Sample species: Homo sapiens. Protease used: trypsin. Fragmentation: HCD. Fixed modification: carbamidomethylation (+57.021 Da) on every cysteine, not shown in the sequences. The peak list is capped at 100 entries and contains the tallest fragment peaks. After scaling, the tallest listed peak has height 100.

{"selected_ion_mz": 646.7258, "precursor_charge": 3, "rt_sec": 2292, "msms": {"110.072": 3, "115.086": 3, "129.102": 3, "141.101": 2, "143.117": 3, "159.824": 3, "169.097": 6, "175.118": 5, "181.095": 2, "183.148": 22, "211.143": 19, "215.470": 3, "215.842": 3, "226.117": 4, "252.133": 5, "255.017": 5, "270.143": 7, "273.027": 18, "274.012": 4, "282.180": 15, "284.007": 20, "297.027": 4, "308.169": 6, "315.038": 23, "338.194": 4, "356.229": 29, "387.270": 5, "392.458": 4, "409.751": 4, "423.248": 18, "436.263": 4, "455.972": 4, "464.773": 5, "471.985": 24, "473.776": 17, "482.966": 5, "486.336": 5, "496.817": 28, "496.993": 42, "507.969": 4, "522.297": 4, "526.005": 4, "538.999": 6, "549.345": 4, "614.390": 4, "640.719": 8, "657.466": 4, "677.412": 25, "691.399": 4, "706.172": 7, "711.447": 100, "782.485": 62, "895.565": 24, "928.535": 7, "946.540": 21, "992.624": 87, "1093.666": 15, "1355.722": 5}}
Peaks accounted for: 175.118: y1 | 387.270: y3 | 486.336: y4 | 614.390: y5 | 711.447: y6 | 356.229: y6++ | 782.485: y7 | 895.565: y8 | 992.624: y9 | 496.817: y9++ | 1093.666: y10 | 308.169: b3 | 436.263: b4 | 549.345: b5 | 677.412: b6 | 423.248: b8++ | 946.540: b9 | 473.776: b9++ | 522.297: b10++ | 928.535: b9-H2O | 464.773: b9-H2O++ | 143.117: a2 | 640.719: precursor-H2O+++ | 141.101: internal-PA-CO | 169.097: internal-PA | 183.148: internal-PI-CO | 211.143: internal-PI | 226.117: internal-QP | 252.133: internal-PAT-H2O | 270.143: internal-PAT | 282.180: internal-PIA | 110.072: imm. H
Best hit: GLHKLQPATPIAPQVVIR (99%)
PTMs: none | Molecular formula: C89H152N26O22 | Calculated monoisotopic mass: 1937.1575 Da | Precursor mass error: -1.0 ppm | Bonds covered: 13 of 17 | Taxon: Homo sapiens | Order not shown by the fragments: G1-H3, P7-A8, V16-I17